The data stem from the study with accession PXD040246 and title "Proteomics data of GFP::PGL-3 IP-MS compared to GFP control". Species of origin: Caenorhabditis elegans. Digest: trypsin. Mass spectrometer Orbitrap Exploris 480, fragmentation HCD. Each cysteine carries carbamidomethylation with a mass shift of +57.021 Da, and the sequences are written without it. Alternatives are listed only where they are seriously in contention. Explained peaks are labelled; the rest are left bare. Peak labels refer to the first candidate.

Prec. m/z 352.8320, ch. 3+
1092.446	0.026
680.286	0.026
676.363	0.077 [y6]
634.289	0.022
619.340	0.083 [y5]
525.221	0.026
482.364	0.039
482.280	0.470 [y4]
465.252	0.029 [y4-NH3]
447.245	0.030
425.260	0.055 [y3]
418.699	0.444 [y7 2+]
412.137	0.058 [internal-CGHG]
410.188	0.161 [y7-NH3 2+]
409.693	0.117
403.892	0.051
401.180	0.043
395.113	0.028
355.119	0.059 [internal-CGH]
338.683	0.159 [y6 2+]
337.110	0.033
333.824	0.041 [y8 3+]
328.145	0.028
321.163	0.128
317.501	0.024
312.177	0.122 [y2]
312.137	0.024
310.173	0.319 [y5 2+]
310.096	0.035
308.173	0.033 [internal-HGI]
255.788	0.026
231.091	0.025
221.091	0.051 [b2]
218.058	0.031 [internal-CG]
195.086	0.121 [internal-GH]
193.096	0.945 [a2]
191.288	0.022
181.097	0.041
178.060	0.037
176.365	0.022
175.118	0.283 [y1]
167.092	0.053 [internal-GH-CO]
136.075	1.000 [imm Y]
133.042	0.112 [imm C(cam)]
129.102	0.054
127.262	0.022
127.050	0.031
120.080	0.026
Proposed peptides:
* GYCGHGIHR (99%)
Elemental formula: C44H65N17O12S; Monoisotopic mass: 1055.4719 Da; Mass error: +2.1 ppm; Intensity explained: 83%; Protein's organism: Caenorhabditis elegans; Observed mass: 1055.474 Da